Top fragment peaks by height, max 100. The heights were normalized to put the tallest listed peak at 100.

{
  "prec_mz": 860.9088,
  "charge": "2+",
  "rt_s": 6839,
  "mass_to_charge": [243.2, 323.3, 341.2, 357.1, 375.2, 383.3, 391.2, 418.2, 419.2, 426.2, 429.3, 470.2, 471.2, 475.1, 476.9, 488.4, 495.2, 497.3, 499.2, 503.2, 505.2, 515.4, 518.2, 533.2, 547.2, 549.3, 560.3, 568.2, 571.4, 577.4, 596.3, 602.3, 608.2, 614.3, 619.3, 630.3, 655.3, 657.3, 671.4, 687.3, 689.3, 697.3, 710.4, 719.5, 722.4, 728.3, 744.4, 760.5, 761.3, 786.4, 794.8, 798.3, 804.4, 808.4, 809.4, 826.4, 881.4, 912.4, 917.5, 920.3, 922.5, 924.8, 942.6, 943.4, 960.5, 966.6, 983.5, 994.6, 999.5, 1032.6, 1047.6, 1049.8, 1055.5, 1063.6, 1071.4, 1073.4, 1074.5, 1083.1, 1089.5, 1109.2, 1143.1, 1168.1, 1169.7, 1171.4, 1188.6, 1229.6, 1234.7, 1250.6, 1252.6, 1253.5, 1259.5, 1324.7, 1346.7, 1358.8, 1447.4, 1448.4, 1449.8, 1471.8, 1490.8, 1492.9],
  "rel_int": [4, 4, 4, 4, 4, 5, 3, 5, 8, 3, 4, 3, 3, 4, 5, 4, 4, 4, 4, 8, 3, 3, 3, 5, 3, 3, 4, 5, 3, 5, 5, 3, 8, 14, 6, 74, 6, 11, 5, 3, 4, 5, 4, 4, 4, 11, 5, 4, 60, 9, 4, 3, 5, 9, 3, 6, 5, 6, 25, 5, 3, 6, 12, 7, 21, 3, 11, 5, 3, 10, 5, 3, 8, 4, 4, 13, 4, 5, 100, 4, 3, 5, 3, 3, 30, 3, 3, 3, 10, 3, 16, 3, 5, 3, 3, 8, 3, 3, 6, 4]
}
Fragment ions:
y4 418.2
y6 +PD 630.3
y7 +M 761.3
y9 +GV 917.5
y10 +D 1032.6
y11 +G 1089.5
y12 +V 1188.6
y13 +A 1259.5
y14 +S 1346.7
b3 +C(cam)LT 375.2
b7 689.3
b8 +D 804.4
b10 +GV 960.5
y7-17 744.4
y11-18 1071.4
b3-18 357.1
b6-18 614.3
b7-18 671.4
b8-18 786.4
b10-18 942.6
b11-18 1073.4
b15-18 1471.8
a5 505.2
b11-18 13C 1074.5
Suggested sequence: C(cam)LTSAVGDGVMPDSVGR [0.99]
Chemical formula: C69H117N21O26S2
Calculated mass: 1719.7920 Da
Intensity explained: 55%
Bonds covered: 9 of 16
Neutral mass: 1719.803 Da
Order taken from the database: C1-T3, G9-V10, P12-D13, S14-R17

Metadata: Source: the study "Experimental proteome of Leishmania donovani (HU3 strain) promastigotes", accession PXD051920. Sample: Leishmania donovani. Sample details: strain: HU3; material: promastigote cells; time: mid-logarithmic growth phase; medium: RPMI with 10% fetal bovine serum and hemin. Digest: trypsin. The experiment used LTQ Orbitrap Velos as its mass spectrometer. Low-resolution MS/MS; allow 0.5 m/z on fragment masses.